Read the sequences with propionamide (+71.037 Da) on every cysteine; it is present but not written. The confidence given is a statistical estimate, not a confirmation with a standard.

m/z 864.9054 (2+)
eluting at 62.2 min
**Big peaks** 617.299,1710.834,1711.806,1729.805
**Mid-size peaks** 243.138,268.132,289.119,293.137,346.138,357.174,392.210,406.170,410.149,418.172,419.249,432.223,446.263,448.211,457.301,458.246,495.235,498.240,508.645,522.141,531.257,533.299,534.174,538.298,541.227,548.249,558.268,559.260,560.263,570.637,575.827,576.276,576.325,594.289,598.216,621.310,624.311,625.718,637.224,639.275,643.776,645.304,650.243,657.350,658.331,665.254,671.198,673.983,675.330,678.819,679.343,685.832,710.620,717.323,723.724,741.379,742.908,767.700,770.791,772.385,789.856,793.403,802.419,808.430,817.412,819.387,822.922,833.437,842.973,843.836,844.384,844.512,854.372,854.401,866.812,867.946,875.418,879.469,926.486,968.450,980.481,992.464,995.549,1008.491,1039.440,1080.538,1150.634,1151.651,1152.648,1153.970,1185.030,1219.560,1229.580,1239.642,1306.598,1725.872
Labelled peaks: b3-NH3+ (406.17), y3+ (432.22), y5+ (617.30), b5+ (639.28), y7+ (817.41), y10+ (1219.56), y11+ (1306.60)
Likeliest peptide: QFFSEVCSLGQQER [strong, 90%]
Molecular formula: C74H113N21O25S
Theoretical neutral mass: 1727.7937 Da
Precursor error: +1.5 ppm
Bonds covered: 6 of 13
Protein match: CDP-diacylglycerol--glycerol-3-phosphate 3-phosphatidyltransferase, mitochondrial (PGS1, Q32NB8)
Location: 438-451
Order not fixed by the main ion series: Q1-F3, V6-C7, S8-L9, G10-Q11, Q12-R14

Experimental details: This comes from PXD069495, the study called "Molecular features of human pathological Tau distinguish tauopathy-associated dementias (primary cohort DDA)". The sample under study is from Homo sapiens. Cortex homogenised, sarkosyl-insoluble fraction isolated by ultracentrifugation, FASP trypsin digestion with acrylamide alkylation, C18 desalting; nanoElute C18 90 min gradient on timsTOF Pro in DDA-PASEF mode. The sample: material: cerebral cortex; clinical group: chronic traumatic encephalopathy; extract: sarkosyl-insoluble fraction. The peptides result from digestion with trypsin. Run on timsTOF Pro.